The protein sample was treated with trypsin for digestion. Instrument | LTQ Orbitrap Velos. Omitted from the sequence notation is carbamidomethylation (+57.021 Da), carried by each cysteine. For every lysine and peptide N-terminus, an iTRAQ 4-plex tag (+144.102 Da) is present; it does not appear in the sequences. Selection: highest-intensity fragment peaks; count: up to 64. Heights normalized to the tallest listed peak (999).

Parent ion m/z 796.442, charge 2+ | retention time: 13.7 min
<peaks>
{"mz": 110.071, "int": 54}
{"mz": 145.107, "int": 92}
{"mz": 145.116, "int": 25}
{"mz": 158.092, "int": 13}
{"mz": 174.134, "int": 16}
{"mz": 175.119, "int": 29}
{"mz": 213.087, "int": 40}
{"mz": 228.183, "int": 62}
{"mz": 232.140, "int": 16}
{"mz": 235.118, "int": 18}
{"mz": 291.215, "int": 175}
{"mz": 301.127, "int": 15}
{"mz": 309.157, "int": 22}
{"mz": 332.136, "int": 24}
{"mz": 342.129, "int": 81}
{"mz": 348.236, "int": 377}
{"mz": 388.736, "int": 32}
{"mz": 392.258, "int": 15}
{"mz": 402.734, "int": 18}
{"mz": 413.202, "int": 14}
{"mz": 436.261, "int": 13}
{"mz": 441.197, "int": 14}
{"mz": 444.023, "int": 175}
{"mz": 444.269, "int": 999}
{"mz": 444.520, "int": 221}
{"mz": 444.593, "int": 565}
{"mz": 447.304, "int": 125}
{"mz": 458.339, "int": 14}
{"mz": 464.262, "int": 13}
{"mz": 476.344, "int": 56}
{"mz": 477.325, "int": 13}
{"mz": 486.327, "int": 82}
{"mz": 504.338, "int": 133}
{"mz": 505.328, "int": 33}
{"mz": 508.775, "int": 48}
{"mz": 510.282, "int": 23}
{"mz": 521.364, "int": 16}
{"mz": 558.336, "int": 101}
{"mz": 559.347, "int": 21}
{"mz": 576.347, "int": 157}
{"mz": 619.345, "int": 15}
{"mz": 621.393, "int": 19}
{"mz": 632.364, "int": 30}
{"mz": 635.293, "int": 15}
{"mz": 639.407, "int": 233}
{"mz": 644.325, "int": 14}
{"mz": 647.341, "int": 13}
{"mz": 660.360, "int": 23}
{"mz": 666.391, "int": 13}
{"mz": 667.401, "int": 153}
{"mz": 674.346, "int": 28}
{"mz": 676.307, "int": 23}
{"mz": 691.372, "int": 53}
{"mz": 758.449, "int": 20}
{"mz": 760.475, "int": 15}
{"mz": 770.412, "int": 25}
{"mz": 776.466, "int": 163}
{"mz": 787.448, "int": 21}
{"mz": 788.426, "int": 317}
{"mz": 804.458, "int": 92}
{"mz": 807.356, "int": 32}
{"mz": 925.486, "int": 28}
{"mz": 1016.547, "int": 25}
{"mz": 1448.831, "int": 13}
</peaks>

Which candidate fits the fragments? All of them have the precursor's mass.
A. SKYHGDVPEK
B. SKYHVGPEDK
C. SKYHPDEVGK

C

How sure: very high
Peak annotations:
291.215,y1
348.236,y2
447.304,y3
576.347,y4
691.372,y5
788.426,y6
925.486,y7
232.140,b1
504.338,b2
667.401,b3
804.458,b4
1016.547,b6
508.775,b6 2+
558.336,y4-H2O
674.346,y5-NH3
770.412,y6-H2O
486.327,b2-H2O
476.344,a2
639.407,a3
776.466,a4
213.087,internal PD
235.118,internal HP
301.127,internal YH
342.129,internal PDE
436.261,internal KY
441.197,internal PDEV
110.071,immonium H
145.107,cleaved tag
559.347,y4-H2O 13C